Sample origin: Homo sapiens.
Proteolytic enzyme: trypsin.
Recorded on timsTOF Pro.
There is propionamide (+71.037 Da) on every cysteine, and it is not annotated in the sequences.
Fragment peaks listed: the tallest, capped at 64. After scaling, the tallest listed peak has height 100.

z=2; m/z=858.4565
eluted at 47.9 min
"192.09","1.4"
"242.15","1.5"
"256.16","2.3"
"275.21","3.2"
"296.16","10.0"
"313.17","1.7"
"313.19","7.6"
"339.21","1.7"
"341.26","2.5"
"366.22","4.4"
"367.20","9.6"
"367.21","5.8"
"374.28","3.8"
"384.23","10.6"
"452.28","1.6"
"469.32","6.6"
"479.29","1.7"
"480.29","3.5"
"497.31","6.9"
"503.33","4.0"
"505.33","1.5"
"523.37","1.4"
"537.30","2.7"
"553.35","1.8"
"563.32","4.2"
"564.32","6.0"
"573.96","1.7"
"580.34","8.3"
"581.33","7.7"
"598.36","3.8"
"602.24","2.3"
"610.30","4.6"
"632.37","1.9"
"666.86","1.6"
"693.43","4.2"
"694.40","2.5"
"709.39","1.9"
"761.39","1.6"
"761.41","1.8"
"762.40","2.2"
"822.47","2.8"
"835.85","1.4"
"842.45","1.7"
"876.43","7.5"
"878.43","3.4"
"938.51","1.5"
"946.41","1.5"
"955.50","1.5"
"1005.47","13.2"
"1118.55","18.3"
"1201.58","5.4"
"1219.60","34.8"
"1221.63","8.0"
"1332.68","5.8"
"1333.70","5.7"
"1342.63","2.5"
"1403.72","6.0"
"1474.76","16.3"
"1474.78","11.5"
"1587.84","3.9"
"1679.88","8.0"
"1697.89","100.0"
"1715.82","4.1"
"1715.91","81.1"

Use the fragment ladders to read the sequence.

Converting the precursor at m/z 858.4565 (2+) to neutral mass gives 1714.898 Da.

The y-ion series, read from the C-terminus, with a start of 19.018 (water plus a proton):
y2 275.21: +256.19 = tentatively K + K
y3 374.28: +99.07 = V
y4 503.33: +129.05 = E
y5 632.37: +129.04 = E
y6 761.41: +129.04 = E
y7 876.43: +115.02 = D
y8 1005.47: +129.04 = E
y9 1118.55: +113.08 = L/I
y10 1219.60: +101.05 = T
y11 1332.68: +113.08 = L/I
y12 1403.72: +71.04 = A
y13 1474.76: +71.04 = A
y14 1587.84: +113.08 = L/I
From: last y ion; to: whole peptide (MH+); difference: 128.07 = Q

b-ion ladder, read starting at the N-terminus, from a single proton (1.007):
b2 242.15: +241.14 = possibly L/I + Q (order not shown)
b3 313.19: +71.04 = A
b4 384.23: +71.04 = A
b5 497.31: +113.08 = L/I
b6 598.36: +101.05 = T
b 955.50: +357.14 = residues left unassigned
b 1342.63: +387.13 = residues left unassigned
The last b ion falls 355.27 short of MH+ minus water, which corresponds to residues left unassigned

Sequence with mass gaps: QLAALTLEDEEEV[gap 256.19]. L stands for leucine or isoleucine, which have the same mass.

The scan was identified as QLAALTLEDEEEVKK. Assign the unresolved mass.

The gap of 256.19 is KK, calculated 256.190.
Calculated mass 1714.899 Da; observed 1714.898 Da.

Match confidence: 0.99
Fragment ions:
mz,ion
242.15,b(2)+
256.16,internal-LAA
275.21,y(2)+
296.16,b(3)-NH3+
313.19,b(3)+
366.22,b(4)-H2O+
367.20,b(4)-NH3+
374.28,y(3)+
384.23,b(4)+
469.32,a(5)+
479.29,b(5)-H2O+
480.29,b(5)-NH3+
497.31,b(5)+
503.33,y(4)+
580.34,b(6)-H2O+
581.33,b(6)-NH3+
598.36,b(6)+
610.30,y(10)++
632.37,y(5)+
666.86,y(11)++
693.43,b(7)-H2O+
761.41,y(6)+
822.47,b(8)-H2O+
876.43,y(7)+
955.50,b(9)+
1005.47,y(8)+
1118.55,y(9)+
1201.58,y(10)-H2O+
1219.60,y(10)+
1332.68,y(11)+
1342.63,b(12)+
1403.72,y(12)+
1474.76,y(13)+
1587.84,y(14)+
1715.91,prec+